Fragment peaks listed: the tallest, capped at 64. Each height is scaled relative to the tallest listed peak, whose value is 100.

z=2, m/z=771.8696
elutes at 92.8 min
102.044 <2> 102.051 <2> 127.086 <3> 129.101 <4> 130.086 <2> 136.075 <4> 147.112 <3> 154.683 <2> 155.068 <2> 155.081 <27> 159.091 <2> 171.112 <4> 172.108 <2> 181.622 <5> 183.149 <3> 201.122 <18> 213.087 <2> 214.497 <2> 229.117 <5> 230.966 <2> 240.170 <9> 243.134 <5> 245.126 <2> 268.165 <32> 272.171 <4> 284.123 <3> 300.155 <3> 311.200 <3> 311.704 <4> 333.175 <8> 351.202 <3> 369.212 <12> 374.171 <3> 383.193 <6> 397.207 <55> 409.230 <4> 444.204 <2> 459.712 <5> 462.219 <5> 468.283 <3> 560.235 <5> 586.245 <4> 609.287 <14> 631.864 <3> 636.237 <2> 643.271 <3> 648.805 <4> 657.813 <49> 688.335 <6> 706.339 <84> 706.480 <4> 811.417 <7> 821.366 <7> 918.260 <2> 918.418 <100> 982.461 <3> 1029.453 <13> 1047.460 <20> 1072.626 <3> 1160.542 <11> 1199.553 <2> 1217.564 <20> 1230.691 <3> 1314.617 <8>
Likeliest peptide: DLPGLEPDPFEGEK
Conf.: very high
Other possibilities: none found
Modifications: none; Chemical formula: C69H103N15O25; Calculated mass: 1541.7250 Da; Mass error: -0.2 ppm; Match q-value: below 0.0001; Precursor neutral mass: 1541.725 Da; Order not fixed by the main ion series: D1-L2, G12-E13
Identified fragments:
127.09  int. PG-CO
129.10  y1-H2O
130.09  y1-NH3
147.11  y1
155.08  int. PG
171.11  int. GL
201.12  a2
213.09  int. PD
229.12  b2
243.13  int. LE
245.13  int. PF
268.17  int. LPG
300.16  int. GLE
333.18  y3
374.17  int. PFE
383.19  b4
397.21  int. PGLE
444.20  y4-H2O
459.71  y8++
462.22  y4
560.24  int. PFEGE
586.25  int. PDPFE
609.29  y5
643.27  int. PDPFEG
648.81  y12-H2O++
657.81  y12++
706.34  y6
821.37  y7
918.42  y8
1029.45  y9-H2O
1047.46  y9
1160.54  y10
1199.55  y11-H2O
1217.56  y11
1314.62  y12

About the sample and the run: The sample was taken from Arabidopsis thaliana. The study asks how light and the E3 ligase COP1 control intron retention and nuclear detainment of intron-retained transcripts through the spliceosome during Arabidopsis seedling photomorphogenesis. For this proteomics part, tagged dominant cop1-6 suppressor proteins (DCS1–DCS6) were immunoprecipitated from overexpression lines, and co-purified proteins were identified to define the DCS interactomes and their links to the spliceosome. The sample: genotype: DCS1 overexpression (YFP tag); treatment: immunoprecipitation bait DCS1 (YFP tag). Enzyme used for proteolysis: trypsin. The spectra come from Orbitrap Fusion, and fragmentation was by HCD.